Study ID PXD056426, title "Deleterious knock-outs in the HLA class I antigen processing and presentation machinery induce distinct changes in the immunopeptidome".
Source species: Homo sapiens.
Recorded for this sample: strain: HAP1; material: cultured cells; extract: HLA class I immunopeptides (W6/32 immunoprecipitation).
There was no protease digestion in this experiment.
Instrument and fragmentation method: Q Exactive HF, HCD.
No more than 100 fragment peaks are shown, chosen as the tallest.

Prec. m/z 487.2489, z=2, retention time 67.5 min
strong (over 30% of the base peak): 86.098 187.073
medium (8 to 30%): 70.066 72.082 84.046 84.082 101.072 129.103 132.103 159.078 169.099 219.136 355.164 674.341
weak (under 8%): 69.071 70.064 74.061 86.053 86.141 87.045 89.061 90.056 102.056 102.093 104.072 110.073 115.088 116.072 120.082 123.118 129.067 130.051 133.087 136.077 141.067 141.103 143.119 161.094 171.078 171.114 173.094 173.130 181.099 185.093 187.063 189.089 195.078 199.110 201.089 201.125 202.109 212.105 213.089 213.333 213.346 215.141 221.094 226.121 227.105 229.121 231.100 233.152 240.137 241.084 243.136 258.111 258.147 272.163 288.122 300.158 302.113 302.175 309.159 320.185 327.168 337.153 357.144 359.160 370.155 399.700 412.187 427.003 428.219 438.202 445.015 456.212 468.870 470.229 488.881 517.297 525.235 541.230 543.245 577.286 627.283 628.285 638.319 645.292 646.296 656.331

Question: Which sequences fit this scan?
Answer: GEIPAGETSL (0.99)

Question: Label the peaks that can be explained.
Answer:
132.103  y1
219.136  y2
320.185  y3
577.286  y6
674.341  y7
187.073  b2
300.158  b3
201.125  y2-H2O
302.175  y3-H2O
656.331  y7-H2O
159.078  a2
272.163  a3
226.121  PAG internal
258.111  AGE internal
288.122  GET internal
355.164  PAGE internal
359.160  AGET internal
456.212  PAGET internal
543.245  PAGETS internal
70.064  imm P
74.061  imm T
84.046  imm E-H2O
86.098  imm L/I
102.056  imm E